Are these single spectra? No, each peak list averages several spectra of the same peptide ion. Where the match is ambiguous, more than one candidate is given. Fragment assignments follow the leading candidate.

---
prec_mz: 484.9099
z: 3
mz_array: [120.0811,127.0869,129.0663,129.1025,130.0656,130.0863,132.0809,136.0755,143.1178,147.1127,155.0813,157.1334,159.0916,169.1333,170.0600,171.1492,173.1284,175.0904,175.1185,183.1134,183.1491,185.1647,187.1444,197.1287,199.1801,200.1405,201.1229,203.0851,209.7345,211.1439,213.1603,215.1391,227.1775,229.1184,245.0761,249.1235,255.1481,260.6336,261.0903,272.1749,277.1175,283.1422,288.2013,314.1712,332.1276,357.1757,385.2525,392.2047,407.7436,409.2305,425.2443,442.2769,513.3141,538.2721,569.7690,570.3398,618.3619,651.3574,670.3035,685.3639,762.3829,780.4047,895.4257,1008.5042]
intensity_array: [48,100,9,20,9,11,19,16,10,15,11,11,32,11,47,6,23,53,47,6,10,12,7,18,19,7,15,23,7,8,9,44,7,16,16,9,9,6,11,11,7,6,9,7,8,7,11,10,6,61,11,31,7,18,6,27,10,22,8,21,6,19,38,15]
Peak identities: 175.1185 (y1); 409.2305 (y3); 538.2721 (y4); 651.3574 (y5); 780.4047 (y6); 895.4257 (y7); 1008.5042 (y8); 203.0851 (b2); 332.1276 (b3); 392.2047 (y3-NH3); 260.6336 (y4-H2O++); 762.3829 (y6-H2O); 175.0904 (a2)
Peptide candidates:
1) AMEIIDELEPHR: near certain
Mods: none | Calculated monoisotopic mass: 1451.7079 Da | Bonds covered: 9 of 11 | Order taken from the database: A1-M2, P10-H11

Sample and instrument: Species sampled: Escherichia coli. Ions fragmented via HCD.